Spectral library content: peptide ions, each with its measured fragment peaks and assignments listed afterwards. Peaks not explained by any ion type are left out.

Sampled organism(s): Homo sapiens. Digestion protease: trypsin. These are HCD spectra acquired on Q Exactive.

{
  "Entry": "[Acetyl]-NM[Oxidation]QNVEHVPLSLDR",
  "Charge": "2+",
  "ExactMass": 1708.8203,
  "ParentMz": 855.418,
  "ms2": [[110.072,43,"imm H"],[175.119,307,"y1+"],[240.096,37,"b2-CH4SO+"],[286.085,131,"b2-H2O+"],[304.098,30,"b2+"],[490.261,40,"y4+"],[546.200,91,"b4+"],[683.373,37,"y6-NH3+"],[700.400,999,"y6+"],[799.473,174,"y7+"],[823.416,176,"p-CH4SO++"],[846.916,85,"p-NH3++"],[911.369,121,"b7+"],[936.523,251,"y8+"],[946.436,40,"b8-CH4SO+"],[1010.439,51,"b8+"],[1047.556,38,"y9-H2O+"],[1065.565,197,"y9+"],[1164.629,51,"y10+"],[1165.635,52,"y10+ isotope"],[1278.658,47,"y11+"]]
}
Probability correct: 90%